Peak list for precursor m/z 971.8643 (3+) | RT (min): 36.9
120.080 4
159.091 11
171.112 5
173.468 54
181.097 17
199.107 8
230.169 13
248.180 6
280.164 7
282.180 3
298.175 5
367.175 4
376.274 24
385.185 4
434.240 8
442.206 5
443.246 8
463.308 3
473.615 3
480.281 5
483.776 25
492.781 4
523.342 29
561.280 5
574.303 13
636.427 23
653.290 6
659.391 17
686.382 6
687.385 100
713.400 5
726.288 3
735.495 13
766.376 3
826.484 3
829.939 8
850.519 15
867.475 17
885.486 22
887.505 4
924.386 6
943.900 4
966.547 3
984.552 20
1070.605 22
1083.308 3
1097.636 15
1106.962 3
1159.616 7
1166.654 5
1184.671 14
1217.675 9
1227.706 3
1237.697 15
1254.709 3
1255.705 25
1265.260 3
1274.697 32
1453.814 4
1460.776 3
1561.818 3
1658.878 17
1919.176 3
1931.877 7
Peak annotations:
ion	m/z
y1	376.27
y2	523.34
y3	636.43
y4	735.50
y6	1070.61
y7	1217.68
y8	1274.70
y9	1460.78
y10	1561.82
y11	1658.88
y11^2	829.94
b4	574.30
b5	687.39
b7	885.49
b8	984.55
b9	1097.64
b10	1184.67
b11	1255.71
b13	1453.81
b7-H2O	867.48
b8-H2O	966.55
b10-H2O	1166.65
b11-H2O	1237.70
a5	659.39
a11	1227.71
int(GI)	171.11
int(PT-H2O)	181.10
int(PT)	199.11
int(PTV-H2O)	280.16
int(PTV)	298.18
int(PTW-H2O)	367.18
int(PTW)	385.19
int(PTWG)	442.21
imm. F	120.08
imm. W	159.09
whole tag	230.17
Match: (tmt)-GETGIPTVLSAPTWGFYD(cam)VLFK(tmt)
Confidence in the match: possible, 40%
Precursor neutral mass: 2912.571 Da

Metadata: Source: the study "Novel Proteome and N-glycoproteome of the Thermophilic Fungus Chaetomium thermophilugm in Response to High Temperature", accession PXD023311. This one is from Thermochaetoides thermophila. Experimental condition: strain: CGMCC 3.17990; material: mycelium; medium: CCM medium; time: 3 days growth; temperature: 30, 50 and 55 °C mixed in one TMT set; fraction: 1. Proteolysis: trypsin. Instrument: Q Exactive Plus, HCD.